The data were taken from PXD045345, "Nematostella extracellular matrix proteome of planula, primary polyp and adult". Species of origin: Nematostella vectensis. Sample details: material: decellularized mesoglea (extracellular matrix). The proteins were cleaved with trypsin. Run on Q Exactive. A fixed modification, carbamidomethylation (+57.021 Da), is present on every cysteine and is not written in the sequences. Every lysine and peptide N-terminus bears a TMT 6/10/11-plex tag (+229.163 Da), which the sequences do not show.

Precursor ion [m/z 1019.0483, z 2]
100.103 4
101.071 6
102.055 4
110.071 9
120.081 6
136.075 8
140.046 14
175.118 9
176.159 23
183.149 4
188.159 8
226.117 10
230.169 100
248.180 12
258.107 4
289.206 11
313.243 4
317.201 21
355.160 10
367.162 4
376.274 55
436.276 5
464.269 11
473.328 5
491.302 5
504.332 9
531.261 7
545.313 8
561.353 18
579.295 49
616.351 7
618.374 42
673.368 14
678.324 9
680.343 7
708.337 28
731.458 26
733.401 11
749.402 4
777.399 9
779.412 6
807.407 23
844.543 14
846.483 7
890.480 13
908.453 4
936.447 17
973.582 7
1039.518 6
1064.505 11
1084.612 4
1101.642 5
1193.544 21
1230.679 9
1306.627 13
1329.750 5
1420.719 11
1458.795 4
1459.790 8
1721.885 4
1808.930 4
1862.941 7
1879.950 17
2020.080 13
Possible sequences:
1. SFDQ(deam)VEQEILGGQK, 0.99
Mass error: -0.6 ppm; Intensity explained: 66%; Bonds covered: 13 of 13; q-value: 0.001; Order not fixed by the main ion series: none
Interpreted peaks: immonium Q = 101.07, immonium E = 102.06, immonium F = 120.08, intact tag = 230.17, int(EQ) = 258.11, a1 = 289.21, b1 = 317.20, y1 = 376.27, a2 = 436.28, b2 = 464.27, y2 = 504.33, y3 = 561.35, b3 = 579.30, y4 = 618.37, a4 = 680.34, b4 = 708.34, y5 = 731.46, a5 = 779.41, b5 = 807.41, y6 = 844.54, a6 = 908.45, b6 = 936.45, y7 = 973.58, b7 = 1064.51, y8-17 = 1084.61, y8 = 1101.64, b8 = 1193.54, y9 = 1230.68, b9 = 1306.63, y10 = 1329.75, y11 = 1458.80